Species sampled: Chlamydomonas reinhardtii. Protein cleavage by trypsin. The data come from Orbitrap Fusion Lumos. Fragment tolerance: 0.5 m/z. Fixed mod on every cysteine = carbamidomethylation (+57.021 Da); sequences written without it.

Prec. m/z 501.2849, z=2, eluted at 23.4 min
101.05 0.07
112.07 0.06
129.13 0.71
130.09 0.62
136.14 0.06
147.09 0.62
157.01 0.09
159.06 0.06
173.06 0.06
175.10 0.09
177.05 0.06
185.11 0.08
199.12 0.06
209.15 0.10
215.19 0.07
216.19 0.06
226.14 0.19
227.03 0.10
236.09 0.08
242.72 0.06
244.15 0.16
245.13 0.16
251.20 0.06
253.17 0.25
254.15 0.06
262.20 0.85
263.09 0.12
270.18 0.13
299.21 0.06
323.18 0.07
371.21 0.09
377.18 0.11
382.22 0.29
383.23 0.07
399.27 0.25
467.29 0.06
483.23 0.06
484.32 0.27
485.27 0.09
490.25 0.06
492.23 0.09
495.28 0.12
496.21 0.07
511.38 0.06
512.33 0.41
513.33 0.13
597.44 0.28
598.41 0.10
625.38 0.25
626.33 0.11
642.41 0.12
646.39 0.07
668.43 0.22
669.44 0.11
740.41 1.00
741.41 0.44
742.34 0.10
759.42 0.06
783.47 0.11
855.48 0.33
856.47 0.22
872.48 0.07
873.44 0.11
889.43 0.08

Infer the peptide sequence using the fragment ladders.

At charge 2+, a precursor m/z of 501.2849 gives a neutral mass of 1000.555 Da.

y fragments, read from the C-terminus, starting with one water and one proton (19.018):
y1 147.09: +128.07 = K/Q
y2 262.20: +115.11 = D
y3 377.18: +114.98 = D
y4 490.25: +113.07 = L/I
Last y ion to whole peptide (MH+): 511.31 = residues left unassigned

b ions: N-terminus first, starting mass one proton (1.007):
b2 270.18: +269.17 = possibly L/I + R (order not shown)
b3 399.27: +129.09 = E
b4 512.33: +113.06 = L/I
b5 625.38: +113.05 = L/I
b6 740.41: +115.03 = D
b7 855.48: +115.07 = D
From the last b ion to the whole peptide (MH+, less water): 128.07 = K/Q

Sequence with mass gaps: (269.17 Da)ELLDD(K/Q). L = Leu or Ile.

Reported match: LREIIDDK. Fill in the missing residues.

The gap of 269.17 is LR, calculated 269.185.
The peptide's calculated mass is 1000.555 Da.

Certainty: secure
Marked peaks: {"129.13": "y1-H2O+", "147.09": "y1+", "244.15": "y2-H2O+", "253.17": "b2-NH3+", "262.20": "y2+", "270.18": "b2+", "371.21": "a3+", "377.18": "y3+", "382.22": "b3-NH3+", "383.23": "b3-NH3+ iso1", "399.27": "b3+", "484.32": "a4+", "490.25": "y4+", "492.23": "parent-H2O++", "495.28": "b4-NH3+", "512.33": "b4+", "513.33": "b4+ iso1", "597.44": "a5+", "625.38": "b5+", "626.33": "b5+ iso1", "740.41": "b6+", "741.41": "b6+ iso1", "855.48": "b7+", "856.47": "b7+ iso1"}